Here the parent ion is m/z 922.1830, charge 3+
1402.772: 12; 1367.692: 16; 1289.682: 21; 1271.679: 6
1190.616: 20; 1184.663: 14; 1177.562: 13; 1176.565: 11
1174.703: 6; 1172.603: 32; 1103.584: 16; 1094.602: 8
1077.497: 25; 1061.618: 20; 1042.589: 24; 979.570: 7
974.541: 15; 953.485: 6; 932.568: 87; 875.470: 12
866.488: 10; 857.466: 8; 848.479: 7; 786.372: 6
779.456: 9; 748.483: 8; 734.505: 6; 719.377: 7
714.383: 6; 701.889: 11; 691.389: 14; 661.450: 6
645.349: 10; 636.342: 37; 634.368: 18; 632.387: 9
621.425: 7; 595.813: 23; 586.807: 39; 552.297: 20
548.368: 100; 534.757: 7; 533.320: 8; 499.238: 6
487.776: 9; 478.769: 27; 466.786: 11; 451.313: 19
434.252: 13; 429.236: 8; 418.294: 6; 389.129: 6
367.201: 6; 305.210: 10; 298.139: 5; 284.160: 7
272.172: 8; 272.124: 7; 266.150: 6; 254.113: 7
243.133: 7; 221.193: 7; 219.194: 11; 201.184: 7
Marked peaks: 243.133 int. LE | 254.113 int. PSS-H2O | 266.150 int. PSV-H2O | 272.124 int. PSS | 284.160 int. PSV | 305.210 whole tag | 434.252 b(1) | 451.313 y(1) | 466.786 y(6)++ | 548.368 y(2) | 634.368 b(3) | 661.450 y(3) | 691.389 b(4) | 748.483 y(4) | 779.456 y(12)-NH3++ | 857.466 b(6)-H2O | 875.470 b(6) | 932.568 y(6) | 974.541 b(7) | 1061.618 y(7) | 1103.584 b(8) | 1172.603 b(9)-H2O | 1174.703 y(8) | 1190.616 b(9) | 1271.679 b(10)-H2O | 1289.682 b(10) | 1402.772 b(11)
Putative peptide: [iTRAQ8plex]-ESLGPSVESVLSTLEPSSLPK[iTRAQ8plex], 99%
Molecular formula: C108[13C]14H206N28[15N]2O41
Calculated monoisotopic mass: 2763.5367 Da
Backbone bonds with an ion: 16 of 20
Species: Phaeodactylum tricornutum

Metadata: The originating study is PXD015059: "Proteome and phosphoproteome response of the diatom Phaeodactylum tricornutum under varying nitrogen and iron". In terms of species, the sample is from Phaeodactylum tricornutum. Enzymatic digestion was performed using trypsin. The instrument in this experiment was LTQ Orbitrap Velos.